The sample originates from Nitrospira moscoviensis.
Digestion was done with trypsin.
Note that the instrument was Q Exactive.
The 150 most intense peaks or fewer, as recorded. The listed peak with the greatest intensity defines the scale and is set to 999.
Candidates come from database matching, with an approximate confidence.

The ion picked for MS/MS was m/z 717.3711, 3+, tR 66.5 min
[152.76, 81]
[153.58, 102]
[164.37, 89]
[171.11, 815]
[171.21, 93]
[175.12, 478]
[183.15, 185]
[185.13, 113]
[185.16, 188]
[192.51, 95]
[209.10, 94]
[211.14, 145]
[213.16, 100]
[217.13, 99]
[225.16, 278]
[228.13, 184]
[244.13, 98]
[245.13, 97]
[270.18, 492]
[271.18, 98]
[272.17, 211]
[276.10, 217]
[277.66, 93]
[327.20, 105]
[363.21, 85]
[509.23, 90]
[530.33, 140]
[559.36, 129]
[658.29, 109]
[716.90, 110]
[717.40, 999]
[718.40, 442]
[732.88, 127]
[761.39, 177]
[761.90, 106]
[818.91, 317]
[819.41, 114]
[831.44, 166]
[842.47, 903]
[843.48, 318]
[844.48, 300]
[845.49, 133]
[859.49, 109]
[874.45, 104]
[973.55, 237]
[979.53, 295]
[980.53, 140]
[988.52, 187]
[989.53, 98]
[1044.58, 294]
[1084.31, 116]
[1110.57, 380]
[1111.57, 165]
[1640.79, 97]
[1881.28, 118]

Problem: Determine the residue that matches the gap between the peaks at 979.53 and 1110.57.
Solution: Gap: 131.04 | Match: methionine (M) | Residue mass: 131.04

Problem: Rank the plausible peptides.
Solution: VAVLMDGGPTVMHPGETAVLR [secure]

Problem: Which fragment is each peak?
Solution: 175.12 = y1, 842.47 = y8, 979.53 = y9, 1110.57 = y10, 732.88 = y14++, 761.39 = y15++, 818.91 = y16++, 171.11 = b2, 270.18 = b3, 271.18 = y2-NH3, 185.16 = VL-CO internal, 213.16 = VL internal, 217.13 = LM-CO internal, 245.13 = LM internal, 761.90 = y15++ isotope, 819.41 = y16++ isotope, 980.53 = y9 isotope, 1111.57 = y10 isotope

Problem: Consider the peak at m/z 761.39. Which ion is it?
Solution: m/z: 761.39 | Ion: y15++ | Description: the last 15 residues (GGPTVMHPGETAVLR), charge 2+